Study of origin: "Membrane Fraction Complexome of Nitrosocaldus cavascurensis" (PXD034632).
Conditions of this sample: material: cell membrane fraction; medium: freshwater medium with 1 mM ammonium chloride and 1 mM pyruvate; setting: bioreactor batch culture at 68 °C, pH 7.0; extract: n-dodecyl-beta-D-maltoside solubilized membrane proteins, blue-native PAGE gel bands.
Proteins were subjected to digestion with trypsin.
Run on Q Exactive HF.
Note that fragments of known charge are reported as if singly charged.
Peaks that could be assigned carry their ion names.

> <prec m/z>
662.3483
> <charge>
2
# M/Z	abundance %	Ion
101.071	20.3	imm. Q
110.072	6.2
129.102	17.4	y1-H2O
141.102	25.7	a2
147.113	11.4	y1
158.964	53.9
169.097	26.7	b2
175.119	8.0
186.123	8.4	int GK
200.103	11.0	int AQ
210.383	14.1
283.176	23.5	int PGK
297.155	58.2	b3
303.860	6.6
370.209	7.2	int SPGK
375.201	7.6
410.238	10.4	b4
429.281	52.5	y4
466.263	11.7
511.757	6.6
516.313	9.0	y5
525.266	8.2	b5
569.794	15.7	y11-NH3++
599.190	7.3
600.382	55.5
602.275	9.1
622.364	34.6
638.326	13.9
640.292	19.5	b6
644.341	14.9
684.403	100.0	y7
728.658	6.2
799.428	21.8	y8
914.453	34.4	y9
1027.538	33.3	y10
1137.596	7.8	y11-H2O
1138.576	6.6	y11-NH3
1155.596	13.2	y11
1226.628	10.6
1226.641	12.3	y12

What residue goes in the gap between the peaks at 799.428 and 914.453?
The gap amounts to 115.025; the matching residue is aspartate (D) at residue mass 115.027.

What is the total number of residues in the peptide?
Residue count: 13.

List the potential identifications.
1. PAQLDDPASPGKK (0.99)

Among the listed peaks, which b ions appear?
b2, b3, b4, b5 and b6.

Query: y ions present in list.
y1, y4, y5, y7, y8, y9, y10, y11 and y12.

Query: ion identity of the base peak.
The annotation at m/z 684.403 is y7, which stands for the last 7 residues (PASPGKK), charge 1+.

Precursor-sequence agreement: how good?
Calc. m/z 662.3488, error -0.7 ppm.